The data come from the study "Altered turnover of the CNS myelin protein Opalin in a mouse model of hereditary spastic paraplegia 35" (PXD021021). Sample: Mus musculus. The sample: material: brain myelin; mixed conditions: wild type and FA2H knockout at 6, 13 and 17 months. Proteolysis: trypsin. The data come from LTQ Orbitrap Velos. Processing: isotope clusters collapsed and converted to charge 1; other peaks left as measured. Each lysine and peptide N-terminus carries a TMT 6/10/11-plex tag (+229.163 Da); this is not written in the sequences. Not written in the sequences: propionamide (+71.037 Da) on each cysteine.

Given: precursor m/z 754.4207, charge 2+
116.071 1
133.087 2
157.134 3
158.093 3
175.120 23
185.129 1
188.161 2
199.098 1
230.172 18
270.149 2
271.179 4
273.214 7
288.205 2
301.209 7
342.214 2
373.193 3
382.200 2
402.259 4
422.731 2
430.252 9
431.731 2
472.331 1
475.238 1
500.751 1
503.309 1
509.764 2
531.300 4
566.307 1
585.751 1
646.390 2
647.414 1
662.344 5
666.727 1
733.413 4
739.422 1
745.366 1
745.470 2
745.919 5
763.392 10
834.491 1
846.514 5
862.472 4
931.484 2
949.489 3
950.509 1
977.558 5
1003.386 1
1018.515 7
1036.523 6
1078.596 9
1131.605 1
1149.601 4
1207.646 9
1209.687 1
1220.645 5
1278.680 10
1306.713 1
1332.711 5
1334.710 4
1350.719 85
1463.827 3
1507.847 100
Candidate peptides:
#1 AETMTVSSLAIR	confident, 99%
Elemental formula: C61[13C]4H115N16[15N]O21S | Calculated mass: 1506.8279 Da | Bonds covered: 11 of 11 | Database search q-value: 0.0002 | Protein: Band 4.1-like protein 1 (Epb41l1, Q9Z2H5) | Residues: 696-707 | Neutral mass: 1506.827 Da | Residues whose order the peaks leave open: none
Peak identities:
1507.847: precursor+
175.120: y1+
230.172: whole tag
763.392: b5+
1078.596: y10+
430.252: b2+
1207.646: y11+
301.209: b1+
1018.515: b8-H2O+
273.214: a1+
1036.523: b8+
662.344: b4+
846.514: y8+
1220.645: b10+
977.558: y9+
745.919: precursor-NH3++
271.179: y2-NH3+
862.472: b6+
402.259: a2+
1149.601: b9+
531.300: b3+
158.093: y1-NH3+
949.489: b7+
931.484: b7-H2O+
646.390: y6+
342.214: y3-NH3+
288.205: y2+
745.470: y7+
1131.605: b9-H2O+
503.309: a3+
472.331: y4+